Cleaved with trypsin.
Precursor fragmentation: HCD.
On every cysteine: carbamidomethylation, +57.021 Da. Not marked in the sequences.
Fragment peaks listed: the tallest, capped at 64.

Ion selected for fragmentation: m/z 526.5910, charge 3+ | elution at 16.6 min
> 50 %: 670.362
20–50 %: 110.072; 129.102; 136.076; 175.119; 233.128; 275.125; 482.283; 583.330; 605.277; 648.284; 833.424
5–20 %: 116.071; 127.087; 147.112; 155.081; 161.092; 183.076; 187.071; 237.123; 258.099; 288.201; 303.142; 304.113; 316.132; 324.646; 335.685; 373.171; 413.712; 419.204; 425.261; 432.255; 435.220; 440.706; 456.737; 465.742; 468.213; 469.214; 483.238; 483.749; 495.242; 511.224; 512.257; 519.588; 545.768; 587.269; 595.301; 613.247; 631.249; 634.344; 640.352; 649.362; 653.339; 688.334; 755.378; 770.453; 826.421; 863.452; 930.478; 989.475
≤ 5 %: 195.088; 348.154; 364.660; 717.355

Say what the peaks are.
y1 175.119, y2 288.201, y3 425.261, y4 482.283, y5 583.330, y6 670.362, y6²⁺ 335.685, y7 833.424, y8 930.478, y8²⁺ 465.742, b5 648.284, b5²⁺ 324.646, b6²⁺ 373.171, y6-NH3 653.339, y8-H2O²⁺ 456.737, b5-NH3²⁺ 316.132, b6-NH3²⁺ 364.660, internal-GH 195.088, internal-PYS 348.154, immonium H 110.072, immonium Y 136.076

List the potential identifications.
[+43.0058]-HHKSDPYSTGHLR 95%

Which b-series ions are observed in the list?
b5 and b6.

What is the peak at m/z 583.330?
m/z 583.330 is identified as y5, representing the last 5 residues (TGHLR), charge 1+.